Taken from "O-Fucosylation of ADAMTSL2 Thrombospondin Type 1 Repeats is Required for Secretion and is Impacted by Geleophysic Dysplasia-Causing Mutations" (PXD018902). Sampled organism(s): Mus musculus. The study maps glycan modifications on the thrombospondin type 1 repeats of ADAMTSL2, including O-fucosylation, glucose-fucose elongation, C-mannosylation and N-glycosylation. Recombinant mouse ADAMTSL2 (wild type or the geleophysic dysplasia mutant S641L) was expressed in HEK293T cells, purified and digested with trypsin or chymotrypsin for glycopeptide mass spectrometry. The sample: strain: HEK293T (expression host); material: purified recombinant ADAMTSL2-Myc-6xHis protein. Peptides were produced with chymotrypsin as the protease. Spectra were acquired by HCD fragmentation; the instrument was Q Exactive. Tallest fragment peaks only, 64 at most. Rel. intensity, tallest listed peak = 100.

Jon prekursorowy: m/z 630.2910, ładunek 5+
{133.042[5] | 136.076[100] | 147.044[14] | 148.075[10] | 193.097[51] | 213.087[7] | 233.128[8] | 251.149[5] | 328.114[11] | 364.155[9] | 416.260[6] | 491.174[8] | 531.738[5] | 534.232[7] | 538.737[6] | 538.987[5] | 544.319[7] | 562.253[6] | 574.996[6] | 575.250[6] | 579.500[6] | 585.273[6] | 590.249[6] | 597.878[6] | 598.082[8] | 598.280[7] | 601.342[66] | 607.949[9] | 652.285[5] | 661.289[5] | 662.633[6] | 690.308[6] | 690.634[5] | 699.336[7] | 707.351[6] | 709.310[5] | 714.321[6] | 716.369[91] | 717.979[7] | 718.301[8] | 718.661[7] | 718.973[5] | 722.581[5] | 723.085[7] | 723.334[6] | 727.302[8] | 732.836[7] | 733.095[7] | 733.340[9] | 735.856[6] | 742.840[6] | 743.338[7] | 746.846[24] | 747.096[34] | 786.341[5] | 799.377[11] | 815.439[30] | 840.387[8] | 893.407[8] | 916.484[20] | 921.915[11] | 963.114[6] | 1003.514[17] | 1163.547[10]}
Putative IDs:
1. YPDDYVHISSKPC[+57.0215]DLH[+57.0215]C[+57.0215]STVDGQRQL | 10%
2. YPDDYVH[+57.0215]ISSKPC[+57.0215]DLHC[+57.0215]STVDGQRQL | 10%
3. YPDDYVHISSK[+57.0215]PC[+57.0215]DLHC[+57.0215]STVDGQRQL | 5%
4. [+57.0215]-YPDDYVHISSKPC[+57.0215]DLHC[+57.0215]STVDGQRQL | 5%
5. anything else | 70%
These differ only in where the modification sits.
Observed mass: 3146.419 Da
Interpreted peaks for the leading candidate:
y3 416.260
y4 544.319
y5 601.342
y6 716.369
y7 815.439
y8 916.484
y9 1003.514
y10 1163.547
y12^2 735.856
y15^2 921.915
y24^3 963.114
b4 491.174
y6-NH3 699.336
a2 233.128
internal PD 213.087
internal HI 251.149
internal PDD 328.114
internal PDDYV 590.249
internal PDDYVH 727.302
immonium C(cam) 133.042
immonium Y 136.076